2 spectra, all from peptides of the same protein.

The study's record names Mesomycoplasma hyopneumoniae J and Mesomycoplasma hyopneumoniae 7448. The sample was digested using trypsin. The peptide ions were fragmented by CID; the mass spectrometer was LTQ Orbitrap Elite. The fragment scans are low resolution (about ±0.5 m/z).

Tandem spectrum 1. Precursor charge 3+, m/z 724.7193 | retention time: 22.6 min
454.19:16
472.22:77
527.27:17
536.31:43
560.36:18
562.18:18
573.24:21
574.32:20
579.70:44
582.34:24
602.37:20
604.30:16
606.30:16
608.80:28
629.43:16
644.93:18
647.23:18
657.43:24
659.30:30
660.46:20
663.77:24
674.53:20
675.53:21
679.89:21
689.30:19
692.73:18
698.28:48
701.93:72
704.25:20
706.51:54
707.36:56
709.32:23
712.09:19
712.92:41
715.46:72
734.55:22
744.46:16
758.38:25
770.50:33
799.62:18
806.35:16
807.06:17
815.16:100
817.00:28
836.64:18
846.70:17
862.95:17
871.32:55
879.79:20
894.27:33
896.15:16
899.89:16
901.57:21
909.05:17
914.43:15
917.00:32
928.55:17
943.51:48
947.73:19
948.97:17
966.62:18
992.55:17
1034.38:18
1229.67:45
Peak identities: 560.36 [y5], 647.23 [y6 +S], 943.51 [y10], 472.22 [y10(2+)], 536.31 [y11(2+) +K], 579.70 [y12(2+) +S], 701.93 [y14(2+) +ED], 758.38 [y15(2+) +L], 815.16 [y16(2+) +L], 871.32 [y17(2+) +I], 992.55 [y19(2+) +EI], 657.43 [b6], 770.50 [b7 +L], 1229.67 [b11], 663.77 [b12(2+) +P], 807.06 [b16(2+)]
Best match: STEIILLEDSKPGAASSPQTK, very high

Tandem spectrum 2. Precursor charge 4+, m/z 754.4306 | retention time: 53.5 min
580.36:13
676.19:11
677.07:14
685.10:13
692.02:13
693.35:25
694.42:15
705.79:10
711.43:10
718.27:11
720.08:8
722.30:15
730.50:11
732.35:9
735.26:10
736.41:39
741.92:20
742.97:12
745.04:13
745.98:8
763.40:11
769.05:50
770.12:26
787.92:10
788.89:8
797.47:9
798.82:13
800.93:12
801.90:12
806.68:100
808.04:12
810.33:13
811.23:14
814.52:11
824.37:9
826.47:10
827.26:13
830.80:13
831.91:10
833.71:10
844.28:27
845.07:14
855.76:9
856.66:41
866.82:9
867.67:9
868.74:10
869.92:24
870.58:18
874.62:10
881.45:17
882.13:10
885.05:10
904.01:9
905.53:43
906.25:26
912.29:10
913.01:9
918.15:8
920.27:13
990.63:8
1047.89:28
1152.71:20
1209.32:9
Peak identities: 797.47 [y6], 826.47 [y14(2+)], 869.92 [y15(2+) +S], 905.53 [y16(2+) +A], 990.63 [y18(2+) +GL], 1047.89 [y19(2+) +N], 736.41 [y20(3+) +I], 1152.71 [y21(2+) +P], 769.05 [y21(3+)], 1209.32 [y22(2+) +L], 806.68 [y22(3+)], 711.43 [b6], 580.36 [b5-H2O or y15(3+)]
Best match: EKNLILPINGLASIGEIKDKAFSQIFR, very high

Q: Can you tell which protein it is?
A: P76 membrane protein (MHP7448_0497, Q4A7M6, Mesomycoplasma hyopneumoniae).

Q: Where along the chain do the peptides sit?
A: EKNLILPINGLASIGEIKDKAFSQIFR (414-440), STEIILLEDSKPGAASSPQTK (1249-1269).

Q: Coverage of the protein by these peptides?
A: Together they cover 48 out of 1420 residues (3%).